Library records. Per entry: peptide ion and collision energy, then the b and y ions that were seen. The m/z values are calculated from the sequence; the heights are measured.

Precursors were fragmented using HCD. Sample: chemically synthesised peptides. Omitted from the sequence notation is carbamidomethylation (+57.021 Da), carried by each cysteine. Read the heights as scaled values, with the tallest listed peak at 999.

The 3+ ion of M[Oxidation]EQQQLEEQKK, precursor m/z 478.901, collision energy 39
147.113[479] = y1+ | 275.208[615] = y2+ | 277.085[358] = b2+ | 331.179[31] = y5++ | 387.721[87] = y6++
403.266[295] = y3+ | 405.144[715] = b3+ | 532.309[564] = y4+ | 533.202[443] = b4+ | 644.331[180] = y10++
661.261[97] = b5+ | 661.352[999] = y5+ | 774.436[407] = y6+ | 902.494[59] = y7+

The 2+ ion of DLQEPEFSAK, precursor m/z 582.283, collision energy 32
147.113[39] = y1+ | 218.150[42] = y2+ | 229.118[233] = b2+ | 305.182[140] = y3+ | 339.676[203] = y6++
357.177[132] = b3+ | 452.250[192] = y4+ | 468.227[14] = y8++ | 486.219[51] = b4+ | 581.293[57] = y5+
678.346[999] = y6+ | 807.388[300] = y7+ | 935.447[177] = y8+

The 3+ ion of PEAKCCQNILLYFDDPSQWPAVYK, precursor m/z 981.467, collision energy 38
147.113[198] = y1+ | 227.103[369] = b2+ | 298.140[214] = b3+ | 310.176[424] = y2+ | 409.245[156] = y3+
426.235[135] = b4+ | 437.681[53] = b7++ | 480.282[97] = y4+ | 494.702[307] = b8++ | 551.244[339] = b9++
577.334[999] = y5+ | 586.265[128] = b5+ | 607.786[59] = b10++ | 763.414[185] = y6+ | 874.355[49] = b7+
978.504[55] = y8+ | 988.398[158] = b8+ | 1075.557[286] = y9+ | 1101.482[99] = b9+ | 1214.566[72] = b10+
1327.650[44] = b11+

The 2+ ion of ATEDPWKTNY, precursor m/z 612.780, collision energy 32
173.092[623] = b2+ | 182.081[480] = y1+ | 296.124[132] = y2+ | 302.135[324] = b3+ | 397.172[50] = y3+
404.703[356] = y6++ | 417.162[332] = b4+ | 514.214[59] = b5+ | 525.267[469] = y4+ | 700.294[84] = b6+
711.346[179] = y5+ | 808.399[999] = y6+ | 923.426[185] = y7+ | 929.436[192] = b8+ | 1043.479[150] = b9+
1052.468[78] = y8+

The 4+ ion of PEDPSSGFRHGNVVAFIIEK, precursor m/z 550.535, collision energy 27
147.113[115] = y1+ | 227.103[52] = b2+ | 276.155[114] = y2+ | 325.200[29] = y5++ | 342.130[106] = b3+
389.239[185] = y3+ | 427.858[530] = b12+++ | 460.881[737] = b13+++ | 493.904[264] = b14+++ | 502.324[126] = y4+
517.583[182] = b15+++ | 555.752[49] = b10++ | 566.606[54] = b16+++ | 620.004[143] = y17+++ | 641.284[546] = b12++
649.392[287] = y5+ | 658.346[105] = y18+++ | 690.818[694] = b13++ | 701.360[78] = y19+++ | 720.429[999] = y6+
740.352[56] = b14++ | 775.871[95] = b15++ | 819.497[256] = y7+ | 849.405[86] = b16++

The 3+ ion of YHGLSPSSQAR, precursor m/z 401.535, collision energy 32
175.119[270] = y1+ | 231.127[17] = y4++ | 246.156[291] = y2+ | 279.637[30] = b5++ | 301.130[848] = b2+
323.169[134] = y6++ | 328.164[69] = b6++ | 358.151[402] = b3+ | 371.680[8] = b7++ | 374.215[327] = y3+
461.247[999] = y4+ | 471.235[171] = b4+ | 548.279[872] = y5+ | 558.267[857] = b5+ | 645.331[152] = y6+
732.363[18] = y7+ | 742.352[11] = b7+

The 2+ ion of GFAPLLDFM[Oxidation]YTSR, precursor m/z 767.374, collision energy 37
175.119[192] = y1+ | 205.097[999] = b2+ | 262.151[137] = y2+ | 276.134[178] = b3+ | 363.199[123] = y3+
373.187[70] = b4+ | 410.687[22] = y6++ | 486.271[17] = b5+ | 526.262[263] = y4+ | 629.810[72] = y10++
673.297[147] = y5+ | 820.366[409] = y6+ | 935.393[695] = y7+ | 1048.477[799] = y8+ | 1161.561[278] = y9+
1258.614[181] = y10+

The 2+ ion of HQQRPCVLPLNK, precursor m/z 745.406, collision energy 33
147.113[490] = y1+ | 261.156[791] = y2+ | 453.722[198] = b7++ | 471.293[999] = y4+ | 510.264[442] = b8++
550.284[243] = b4+ | 558.790[403] = b9++ | 672.354[205] = b11++ | 1019.520[863] = b8+ | 1229.657[205] = b10+

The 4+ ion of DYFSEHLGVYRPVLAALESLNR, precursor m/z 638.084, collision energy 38
175.119[366] = y1+ | 279.098[228] = b2+ | 289.162[217] = y2+ | 402.246[228] = y3+ | 489.278[999] = y4+
618.321[904] = y5+ | 684.323[83] = b11++ | 731.405[204] = y6+ | 757.746[102] = y20+++ | 779.299[108] = b6+
782.383[125] = b13++ | 802.442[146] = y7+ | 829.473[739] = y15++ | 838.925[216] = b14++ | 873.479[105] = y8+
874.444[544] = b15++ | 886.015[384] = y16++ | 892.384[97] = b7+ | 909.962[259] = b16++ | 954.544[85] = y17++
1182.684[73] = y11+

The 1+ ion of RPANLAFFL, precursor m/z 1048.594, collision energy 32
254.161[618] = b2+ | 325.198[335] = b3+ | 439.241[358] = b4+ | 552.325[201] = b5+ | 623.362[206] = b6+
770.431[209] = b7+ | 892.493[222] = y8+ | 917.499[999] = b8+

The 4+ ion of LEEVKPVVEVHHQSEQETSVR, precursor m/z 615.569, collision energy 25
175.119[161] = y1+ | 243.134[829] = b2+ | 361.219[228] = y3+ | 462.267[797] = y4+ | 479.567[139] = y12+++
580.969[575] = b15+++ | 591.310[498] = y5+ | 600.784[149] = y10++ | 620.978[169] = y16+++ | 623.655[877] = b16+++
630.353[135] = b11++ | 663.676[198] = y17+++ | 666.669[513] = b17+++ | 669.313[161] = y11++ | 696.699[155] = y18+++
718.847[136] = y12++ | 719.368[569] = y6+ | 739.713[999] = y19+++ | 782.728[956] = y20+++ | 806.428[164] = b14++
870.949[351] = b15++ | 930.964[257] = y16++ | 934.979[212] = b16++

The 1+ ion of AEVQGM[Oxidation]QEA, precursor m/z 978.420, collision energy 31
201.087[999] = b2+ | 300.155[699] = b3+ | 347.156[530] = y3+ | 485.235[567] = b5+ | 494.192[398] = y4+
632.271[797] = b6+ | 679.272[667] = y6+ | 760.329[480] = b7+

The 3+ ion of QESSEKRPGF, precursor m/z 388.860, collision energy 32
166.086[311] = y1+ | 223.108[84] = y2+ | 258.108[19] = b2+ | 302.682[101] = y5++ | 320.160[478] = y3+
367.203[95] = y6++ | 410.719[579] = y7++ | 454.235[642] = y8++ | 476.262[729] = y4+ | 500.246[109] = b9++
518.757[78] = y9++ | 604.357[999] = y5+ | 733.399[444] = y6+ | 820.431[197] = y7+ | 907.463[76] = y8+

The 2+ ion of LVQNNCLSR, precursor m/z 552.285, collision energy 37
175.119[999] = y1+ | 213.160[194] = b2+ | 262.151[451] = y2+ | 535.266[280] = y4+ | 649.309[383] = y5+
763.352[614] = y6+ | 891.410[789] = y7+